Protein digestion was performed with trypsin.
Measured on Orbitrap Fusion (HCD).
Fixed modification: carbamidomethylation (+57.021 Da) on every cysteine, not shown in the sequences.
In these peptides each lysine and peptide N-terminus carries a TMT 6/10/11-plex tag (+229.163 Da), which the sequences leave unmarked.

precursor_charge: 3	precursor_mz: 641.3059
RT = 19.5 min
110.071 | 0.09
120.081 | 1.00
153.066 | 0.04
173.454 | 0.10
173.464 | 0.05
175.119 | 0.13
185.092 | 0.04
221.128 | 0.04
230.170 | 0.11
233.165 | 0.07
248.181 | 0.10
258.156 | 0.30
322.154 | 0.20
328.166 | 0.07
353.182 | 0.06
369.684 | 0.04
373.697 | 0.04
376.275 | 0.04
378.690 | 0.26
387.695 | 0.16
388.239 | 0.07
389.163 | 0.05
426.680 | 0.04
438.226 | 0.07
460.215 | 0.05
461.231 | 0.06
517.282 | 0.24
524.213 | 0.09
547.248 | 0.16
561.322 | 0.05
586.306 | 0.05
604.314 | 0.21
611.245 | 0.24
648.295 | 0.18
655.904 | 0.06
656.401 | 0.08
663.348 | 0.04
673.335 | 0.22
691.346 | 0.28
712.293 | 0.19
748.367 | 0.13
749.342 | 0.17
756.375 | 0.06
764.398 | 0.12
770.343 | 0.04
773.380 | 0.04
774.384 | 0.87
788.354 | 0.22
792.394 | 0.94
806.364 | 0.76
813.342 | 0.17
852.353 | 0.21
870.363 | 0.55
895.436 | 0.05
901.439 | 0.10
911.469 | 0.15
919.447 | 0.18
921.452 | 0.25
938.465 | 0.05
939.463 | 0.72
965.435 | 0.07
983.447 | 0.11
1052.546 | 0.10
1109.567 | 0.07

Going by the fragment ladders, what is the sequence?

Since the precursor at m/z 641.3059 has charge 3+, its neutral mass is 1920.896 Da.

y series, read from the C-terminus, starting from water plus a proton (19.018):
y1 175.119: +156.101 = R
y2 322.154: +147.035 = M(+15.99)
y4 524.213: +202.059 = maybe A + M, or D + S; order not shown
y5 611.245: +87.032 = S
y6 712.293: +101.048 = T
y7 813.342: +101.049 = T
y8 870.363: +57.021 = G
y9 983.447: +113.084 = L/I
From the end of the y ladder to the whole peptide (MH+): 938.46 = a stretch of undetermined residues

The b ladder begins at 1.007 (a proton) and is read from the N-terminus:
b2 388.239: +387.232 = maybe A + S, or G + T, after taking off the terminal +229.16; order not shown
b3 517.282: +129.043 = E
b4 604.314: +87.032 = S
b5 691.346: +87.032 = S
b6 792.394: +101.048 = T
b7 939.463: +147.069 = F
b8 1052.546: +113.083 = L/I
b9 1109.567: +57.021 = G

So far the sequence reads <387.232>ESSTFLGTTS<202.059>M(+15.99)R, with masses in place of the unread parts. Leu and Ile weigh the same, so both are written L.

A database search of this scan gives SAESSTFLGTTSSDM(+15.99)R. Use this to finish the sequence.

Gap 387.232 -> (+229.16)-SA (387.232)
Gap 202.059 -> SD (202.059)
Peptide mass: 1920.894 Da (calculated).

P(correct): 99%
Fragment matches: 120.081 is immonium F | 153.066 is y2-NH3^2 | 175.119 is y1 | 230.170 is intact tag | 258.156 is y2-CH4SO | 322.154 is y2 | 388.239 is b2 | 426.680 is y8-H2O^2 | 460.215 is y4-CH4SO | 517.282 is b3 | 524.213 is y4 | 547.248 is y5-CH4SO | 586.306 is b4-H2O | 604.314 is b4 | 611.245 is y5 | 648.295 is y6-CH4SO | 663.348 is a5 | 673.335 is b5-H2O | 691.346 is b5 | 712.293 is y6 | 749.342 is y7-CH4SO | 764.398 is a6 | 774.384 is b6-H2O | 792.394 is b6 | 806.364 is y8-CH4SO | 813.342 is y7 | 852.353 is y8-H2O | 870.363 is y8 | 911.469 is a7 | 919.447 is y9-CH4SO | 921.452 is b7-H2O | 939.463 is b7 | 965.435 is y9-H2O | 983.447 is y9 | 1052.546 is b8 | 1109.567 is b9